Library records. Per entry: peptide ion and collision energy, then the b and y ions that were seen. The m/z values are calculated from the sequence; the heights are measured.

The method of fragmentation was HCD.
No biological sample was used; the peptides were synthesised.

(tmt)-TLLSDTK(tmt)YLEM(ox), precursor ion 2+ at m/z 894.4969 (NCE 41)
166.053 ... 40 "y1"
295.096 ... 20 "y2"
331.218 ... 1000 "b1"
444.302 ... 930 "b2"
557.386 ... 570 "b3"
609.379 ... 500 "b7(2+)"
644.418 ... 230 "b4"
690.911 ... 460 "b8(2+)"
747.453 ... 290 "b9(2+)"
759.445 ... 850 "b5"
811.974 ... 110 "b10(2+)"
860.493 ... 190 "b6"
1217.751 ... 10 "b7"

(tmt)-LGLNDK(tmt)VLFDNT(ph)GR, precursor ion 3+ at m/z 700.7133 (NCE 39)
175.119 ... 910 "y1"
232.140 ... 980 "y2"
343.254 ... 1000 "b1"
400.276 ... 400 "b2"
513.360 ... 260 "b3"
550.347 ... 620 "b6(2+)"
599.882 ... 750 "b7(2+)"
627.403 ... 180 "b4"
656.424 ... 700 "b8(2+)"
729.958 ... 240 "b9(2+)"
742.430 ... 850 "b5"
787.471 ... 1000 "b10(2+)"
844.493 ... 250 "b11(2+)"

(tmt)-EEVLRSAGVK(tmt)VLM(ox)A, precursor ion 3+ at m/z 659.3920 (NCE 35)
237.090 ... 462 "y2"
350.174 ... 205 "y3"
359.213 ... 513 "b1"
428.758 ... 1000 "b5(2+)"
449.243 ... 51 "y4"
472.274 ... 179 "b6(2+)"
488.255 ... 923 "b2"
507.793 ... 128 "b7(2+)"
536.303 ... 128 "b8(2+)"
585.838 ... 154 "b9(2+)"
587.324 ... 923 "b3"
700.408 ... 410 "b4"
744.960 ... 77 "y12(2+)"
764.467 ... 205 "b10(2+)"
806.501 ... 256 "y5"
814.001 ... 205 "b11(2+)"
856.509 ... 128 "b5"
870.543 ... 308 "b12(2+)"
962.591 ... 103 "y7"
1033.628 ... 103 "y8"
1120.660 ... 77 "y9"

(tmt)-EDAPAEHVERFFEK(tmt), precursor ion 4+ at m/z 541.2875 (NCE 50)
359.213 ... 140 "b1"
376.276 ... 160 "y1"
474.240 ... 1000 "b2"
478.282 ... 20 "y5(2+)"
490.238 ... 20 "b7(2+)"
505.318 ... 80 "y2"
542.803 ... 20 "y6(2+)"
545.277 ... 450 "b3"
592.337 ... 50 "y7(2+)"
642.330 ... 90 "b4"
652.387 ... 50 "y3"
660.867 ... 20 "y8(2+)"
713.367 ... 70 "b5"
799.455 ... 50 "y4"
842.409 ... 60 "b6"

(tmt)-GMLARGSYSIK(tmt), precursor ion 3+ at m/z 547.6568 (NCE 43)
287.192 ... 410 "b1"
376.276 ... 910 "y1"
379.731 ... 80 "b5(2+)"
408.242 ... 30 "b6(2+)"
418.232 ... 1000 "b2"
451.758 ... 20 "b7(2+)"
489.360 ... 310 "y2"
531.316 ... 940 "b3"
576.392 ... 460 "y3"
576.805 ... 80 "b9(2+)"
602.353 ... 450 "b4"
612.369 ... 20 "y9(2+)"
633.347 ... 40 "b10(2+)"
677.889 ... 10 "y10(2+)"
739.455 ... 100 "y4"
815.476 ... 20 "b6"
826.487 ... 50 "y5"
883.509 ... 170 "y6"
1065.571 ... 30 "b8"
1152.603 ... 30 "b9"
1265.687 ... 20 "b10"

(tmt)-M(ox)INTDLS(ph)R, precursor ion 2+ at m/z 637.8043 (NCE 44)
175.119 ... 1000 "y1"
377.206 ... 250 "b1"
490.290 ... 80 "b2"
604.333 ... 50 "b3"
820.407 ... 60 "b5"

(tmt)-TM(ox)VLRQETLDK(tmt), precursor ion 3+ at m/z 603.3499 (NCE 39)
302.697 ... 11 "y3(2+)"
331.218 ... 176 "b1"
376.276 ... 1000 "y1"
423.757 ... 55 "b5(2+)"
478.253 ... 99 "b2"
481.771 ... 11 "y6(2+)"
491.303 ... 472 "y2"
552.308 ... 22 "b7(2+)"
559.822 ... 33 "y7(2+)"
577.322 ... 154 "b3"
604.387 ... 286 "y3"
616.364 ... 66 "y8(2+)"
665.898 ... 88 "y9(2+)"
690.406 ... 55 "b4"
705.434 ... 297 "y4"
716.887 ... 55 "b10(2+)"
834.477 ... 99 "y5"
962.536 ... 77 "y6"
1432.767 ... 55 "b10"

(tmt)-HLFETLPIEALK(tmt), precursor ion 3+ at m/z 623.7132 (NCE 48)
184.118 ... 30 "b1(2+)"
240.660 ... 50 "b2(2+)"
367.229 ... 1000 "b1"
376.276 ... 530 "y1"
378.716 ... 120 "b4(2+)"
429.240 ... 50 "b5(2+)"
480.313 ... 810 "b2"
489.360 ... 290 "y2"
560.397 ... 300 "y3"
627.382 ... 270 "b3"
689.440 ... 270 "y4"
756.424 ... 270 "b4"
802.524 ... 70 "y5"
857.472 ... 110 "b5"
899.576 ... 60 "y6"
970.556 ... 10 "b6"

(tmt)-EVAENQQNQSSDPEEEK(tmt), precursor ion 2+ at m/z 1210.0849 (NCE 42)
359.213 ... 1000 "b1"
376.276 ... 470 "y1"
458.281 ... 590 "b2"
505.318 ... 250 "y2"
529.318 ... 430 "b3"
634.361 ... 210 "y3"
658.361 ... 390 "b4"
763.404 ... 60 "y4"
772.404 ... 230 "b5"
860.456 ... 930 "y5"
900.462 ... 150 "b6"
975.483 ... 30 "y6"
1028.521 ... 70 "b7"
1062.515 ... 30 "y7"
1142.564 ... 50 "b8"
1149.547 ... 40 "y8"

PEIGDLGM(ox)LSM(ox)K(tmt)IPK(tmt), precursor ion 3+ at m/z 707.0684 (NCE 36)
227.103 ... 1000 "b2"
340.187 ... 120 "b3"
376.276 ... 240 "y1"
472.339 ... 90 "y4(2+)"
473.328 ... 770 "y2"
512.235 ... 180 "b5"
545.857 ... 40 "y5(2+)"
586.413 ... 70 "y3"
589.373 ... 150 "y6(2+)"
625.319 ... 20 "b6"
645.915 ... 100 "y7(2+)"
719.432 ... 30 "y8(2+)"
747.943 ... 130 "y9(2+)"
767.396 ... 10 "b12(2+)"
804.485 ... 80 "y10(2+)"
861.999 ... 30 "y11(2+)"
890.509 ... 150 "y12(2+)"
943.670 ... 30 "y4"
947.051 ... 90 "y13(2+)"
1011.573 ... 20 "y14(2+)"
1177.738 ... 20 "y6"